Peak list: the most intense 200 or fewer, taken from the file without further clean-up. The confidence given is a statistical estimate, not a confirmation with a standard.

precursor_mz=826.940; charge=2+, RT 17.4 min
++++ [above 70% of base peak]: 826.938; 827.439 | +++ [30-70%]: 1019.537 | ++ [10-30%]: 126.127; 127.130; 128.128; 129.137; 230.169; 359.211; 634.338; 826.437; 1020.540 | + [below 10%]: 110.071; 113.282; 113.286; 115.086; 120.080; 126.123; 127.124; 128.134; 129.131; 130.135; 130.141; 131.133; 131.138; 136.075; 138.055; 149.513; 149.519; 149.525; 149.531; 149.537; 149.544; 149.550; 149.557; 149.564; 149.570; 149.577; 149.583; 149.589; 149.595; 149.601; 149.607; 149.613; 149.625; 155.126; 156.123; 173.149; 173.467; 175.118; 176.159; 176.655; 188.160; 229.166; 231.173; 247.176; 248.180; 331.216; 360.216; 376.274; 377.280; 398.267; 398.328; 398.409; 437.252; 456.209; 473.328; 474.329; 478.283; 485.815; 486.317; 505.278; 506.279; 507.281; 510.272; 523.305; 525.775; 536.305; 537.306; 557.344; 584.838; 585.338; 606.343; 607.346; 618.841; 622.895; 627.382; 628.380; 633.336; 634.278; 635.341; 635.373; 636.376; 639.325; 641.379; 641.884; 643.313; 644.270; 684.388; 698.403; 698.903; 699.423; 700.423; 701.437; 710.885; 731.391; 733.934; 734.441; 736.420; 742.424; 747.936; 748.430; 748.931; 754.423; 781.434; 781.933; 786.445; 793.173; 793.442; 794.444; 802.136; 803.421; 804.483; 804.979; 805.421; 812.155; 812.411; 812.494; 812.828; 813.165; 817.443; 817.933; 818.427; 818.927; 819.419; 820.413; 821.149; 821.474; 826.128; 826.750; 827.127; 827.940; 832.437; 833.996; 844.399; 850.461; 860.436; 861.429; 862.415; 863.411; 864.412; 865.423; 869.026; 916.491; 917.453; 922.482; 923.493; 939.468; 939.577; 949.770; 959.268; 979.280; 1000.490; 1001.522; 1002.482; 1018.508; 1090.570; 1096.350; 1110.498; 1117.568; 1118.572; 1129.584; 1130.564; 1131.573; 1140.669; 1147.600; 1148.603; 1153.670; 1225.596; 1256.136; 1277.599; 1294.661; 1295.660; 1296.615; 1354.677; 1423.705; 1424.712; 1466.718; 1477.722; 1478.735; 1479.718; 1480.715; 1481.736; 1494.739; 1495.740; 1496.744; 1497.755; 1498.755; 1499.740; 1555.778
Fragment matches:
precursor(2+): 826.94
precursor(2+) iso1: 827.44
y7: 1019.54
b3: 634.34
intact tag: 230.17
y7 iso1: 1020.54
tag reporter: 129.14
tag reporter: 128.13
tag reporter: 126.13
tag reporter: 127.13
b1: 359.21
tag reporter: 131.14
tag reporter: 130.14
b2: 506.28
tag reporter: 128.13
tag reporter: 127.12
tag reporter: 129.13
y5: 793.44
a3: 606.34
y2: 536.31
precursor-NH3(2+): 818.43
y1: 376.27
precursor-H2O(2+): 817.93
y9: 1294.66
b5: 860.44
a1: 331.22
precursor(2+) iso2: 827.94
y9 iso1: 1295.66
precursor-NH3(2+) iso1: 818.93
b7: 1018.51
y8-NH3: 1130.56
a2: 478.28
y8: 1147.60
b8: 1117.57
y6: 922.48
y3: 635.37
a3 iso1: 607.35
y8-H2O: 1129.58
y7(2+): 510.27
b3 iso1: 635.34
y5 iso1: 794.44
y4: 736.42
b6: 917.45
b2 iso1: 507.28
y7-H2O: 1001.52
a5: 832.44
y8 iso1: 1148.60
intact tag iso1: 231.17
b9: 1277.60
y8-NH3 iso1: 1131.57
y1 iso1: 377.28
y2 iso1: 537.31
tag reporter: 130.14
y6 iso1: 923.49
b7-H2O: 1000.49
imm(F): 120.08
y3 iso1: 636.38
b1 iso1: 360.22
b4: 731.39
b8 iso1: 1118.57
tag reporter: 126.12
y9-NH3(2+): 639.33
tag reporter: 131.13
int PEGTVC(+57.02): 644.27
Proposed sequence: (+229.16)-EFQPEGTVC(+57.02)K(+229.16), 0.99
Mods: a TMT 6/10/11-plex tag on the N-terminus, carbamidomethylation on C9 and a TMT 6/10/11-plex tag on K10
Share of listed intensity explained: 68%
Cleavages seen: 9 of 9
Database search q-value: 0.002
Protein match: Probable alpha/beta-glucosidase agdC (CTHT_0050770, G0SD45)
Protein positions: 480-489
Neutral mass: 1651.865 Da
Termini: one end was not made by the enzyme
Residues the ladder does not order: none

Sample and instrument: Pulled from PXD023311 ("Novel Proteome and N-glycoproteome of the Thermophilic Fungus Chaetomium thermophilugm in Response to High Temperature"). Biological source: Thermochaetoides thermophila. Conditions of this sample: strain: CGMCC 3.17990; material: mycelium; medium: CCM medium; time: 3 days growth; temperature: 30, 50 and 55 °C mixed in one TMT set; fraction: 12. The protein sample was treated with trypsin for digestion. Acquired on Q Exactive Plus with HCD.